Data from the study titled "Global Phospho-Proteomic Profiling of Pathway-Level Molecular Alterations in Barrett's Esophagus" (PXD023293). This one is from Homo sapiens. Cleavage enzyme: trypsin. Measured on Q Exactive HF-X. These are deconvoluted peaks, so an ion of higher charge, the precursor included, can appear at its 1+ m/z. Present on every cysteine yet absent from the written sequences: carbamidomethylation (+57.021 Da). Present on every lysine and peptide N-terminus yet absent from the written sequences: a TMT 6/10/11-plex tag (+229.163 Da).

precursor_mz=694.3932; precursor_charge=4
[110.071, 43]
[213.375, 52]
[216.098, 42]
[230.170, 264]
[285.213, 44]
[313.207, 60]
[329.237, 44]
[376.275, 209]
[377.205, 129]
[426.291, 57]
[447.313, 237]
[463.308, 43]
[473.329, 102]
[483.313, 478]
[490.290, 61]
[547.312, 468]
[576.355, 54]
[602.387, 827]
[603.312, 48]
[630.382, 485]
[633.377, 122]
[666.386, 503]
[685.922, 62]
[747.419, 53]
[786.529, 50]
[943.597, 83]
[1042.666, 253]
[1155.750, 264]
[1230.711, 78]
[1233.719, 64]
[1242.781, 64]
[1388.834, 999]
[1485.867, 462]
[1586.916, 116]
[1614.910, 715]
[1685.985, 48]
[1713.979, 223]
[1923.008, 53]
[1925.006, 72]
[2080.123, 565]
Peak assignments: y(1) = 376.28; y(2) = 447.31; y(3) = 576.36; y(4) = 633.38; y(5) = 747.42; b(4) = 943.60; b(5) = 1042.67; b(6) = 1155.75; b(7) = 1242.78; b(8)++ = 685.92; b(9) = 1485.87; b(10) = 1614.91; b(11) = 1713.98; a(10) = 1586.92; a(11) = 1685.99; intact tag = 230.17
Best candidate: QDKIVISQDEVVTNNGEAK
Probability: 99%
Formula: C111[13C]12H207N28[15N]3O40; Error: +0.2 ppm; Bonds covered: 13 of 18; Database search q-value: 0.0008; Protein match: Mucin-6 (MUC6, Q6W4X9); Location: 460-478; Precursor neutral mass: 2773.544 Da; Order taken from the database: Q1-I4, V12-N14